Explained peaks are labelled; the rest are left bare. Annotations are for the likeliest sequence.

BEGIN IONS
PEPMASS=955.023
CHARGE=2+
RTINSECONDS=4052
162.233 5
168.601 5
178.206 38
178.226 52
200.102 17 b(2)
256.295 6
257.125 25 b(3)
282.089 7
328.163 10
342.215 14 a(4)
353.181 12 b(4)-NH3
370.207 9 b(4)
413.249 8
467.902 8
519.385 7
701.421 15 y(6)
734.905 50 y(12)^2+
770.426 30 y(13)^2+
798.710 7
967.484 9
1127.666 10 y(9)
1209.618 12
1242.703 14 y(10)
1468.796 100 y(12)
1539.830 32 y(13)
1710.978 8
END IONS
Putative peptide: AQGIAPEDK(+114.04)AIQAELLK
Probability: 0.90
PTMs: a diglycine remnant of ubiquitin on K9; Calculated monoisotopic mass: 1908.0316 Da; Backbone bonds with an ion: 7 of 16; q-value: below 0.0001; Protein match: Peptidyl-prolyl cis-trans isomerase D (PPID, Q08752); Observed mass: 1908.031 Da

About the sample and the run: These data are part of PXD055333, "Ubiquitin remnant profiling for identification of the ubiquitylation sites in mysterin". The specimen is from Homo sapiens. Sample details: strain: HEK293T; material: cells; extract: K-ε-GG ubiquitin remnant peptide enrichment. The digesting enzyme was trypsin. Fragmentation was carried out by HCD, with Orbitrap Fusion Lumos as the instrument.